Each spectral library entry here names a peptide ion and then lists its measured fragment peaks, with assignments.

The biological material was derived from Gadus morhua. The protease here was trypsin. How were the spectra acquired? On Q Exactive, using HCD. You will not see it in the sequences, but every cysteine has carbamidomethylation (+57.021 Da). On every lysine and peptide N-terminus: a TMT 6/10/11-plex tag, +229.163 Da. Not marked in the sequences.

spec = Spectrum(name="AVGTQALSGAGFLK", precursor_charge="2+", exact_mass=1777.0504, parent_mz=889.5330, peakList=[(110.072, 13), (120.081, 12, "imm. F"), (125.221, 21), (125.231, 11), (125.239, 41), (125.249, 11), (125.258, 9), (125.269, 9), (125.278, 36), (125.289, 8), (125.298, 16), (125.306, 7), (125.315, 7), (136.076, 7), (138.055, 11), (176.160, 7), (188.160, 7), (230.170, 100, "tag ion"), (248.181, 63), (273.212, 15, "a1"), (301.207, 49, "b1"), (372.281, 15, "a2"), (376.275, 64, "y1"), (400.275, 33, "b2"), (457.297, 11, "b3"), (489.360, 26, "y2"), (500.884, 11), (501.032, 17), (501.193, 10), (530.350, 6, "a4"), (558.345, 17, "b4"), (636.429, 13, "y3"), (658.409, 10, "a5"), (678.386, 7), (686.404, 34, "b5"), (693.449, 18, "y4"), (729.445, 6, "a6"), (757.441, 44, "b6"), (764.487, 12, "y5"), (821.508, 33, "y6"), (836.463, 7), (870.524, 24, "b7"), (880.523, 10, "precursor-H2O 2+"), (908.540, 41, "y7"), (957.556, 14, "b8"), (1014.577, 8, "b9"), (1021.624, 21, "y8"), (1085.618, 11, "b10"), (1092.662, 16, "y9"), (1142.636, 7, "b11"), (1161.058, 6), (1220.719, 8, "y10"), (1289.702, 13, "b12"), (1321.765, 7, "y11"), (1333.468, 9), (1378.786, 16, "y12"), (1402.788, 8, "b13"), (1477.857, 12, "y13"), (1548.893, 10), (1619.932, 11), (1620.932, 25), (1622.937, 23), (1623.939, 25), (1741.598, 7)])
P(correct): 0.99

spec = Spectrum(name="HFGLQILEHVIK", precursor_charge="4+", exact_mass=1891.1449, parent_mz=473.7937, peakList=[(110.072, 100, "imm. H"), (120.081, 66, "imm. F"), (125.243, 11), (125.280, 11), (125.291, 5), (125.300, 7), (143.118, 7), (159.092, 7), (170.121, 9), (173.149, 5), (175.119, 6), (176.160, 5), (197.128, 5), (198.226, 8), (209.140, 10, "HV-CO internal"), (214.155, 5, "LQ-CO internal"), (221.103, 5), (230.170, 66, "tag ion"), (237.135, 8, "HV internal"), (242.150, 6, "LQ internal"), (248.181, 48), (249.098, 7, "EH-H2O internal"), (257.652, 7, "b2 2+"), (267.109, 7, "EH internal"), (286.163, 22, "b3 2+"), (315.259, 4), (328.707, 6), (339.234, 9, "a1"), (342.705, 5, "b4 2+"), (343.254, 12), (351.218, 7), (354.715, 5), (363.247, 15, "y4 2+"), (367.229, 58, "b1"), (376.275, 68, "y1"), (380.192, 9, "LEH internal"), (392.737, 6), (406.734, 28, "b5 2+"), (440.765, 5), (448.275, 4), (449.279, 6), (456.338, 11), (459.823, 5), (463.276, 10, "b6 2+"), (484.310, 4, "y6 2+"), (489.359, 90, "y2"), (501.044, 5), (514.297, 12, "b2"), (529.317, 7), (571.319, 47, "b3"), (576.312, 4), (585.356, 7), (588.428, 41, "y3"), (596.368, 5, "y8-NH3 2+"), (604.307, 6), (648.390, 6), (656.408, 9, "a4"), (684.403, 17, "b4"), (708.424, 4), (725.487, 14, "y4"), (812.462, 14, "b5"), (854.530, 7, "y5"), (925.543, 4, "b6"), (967.611, 4, "y6")])
P(correct): 0.99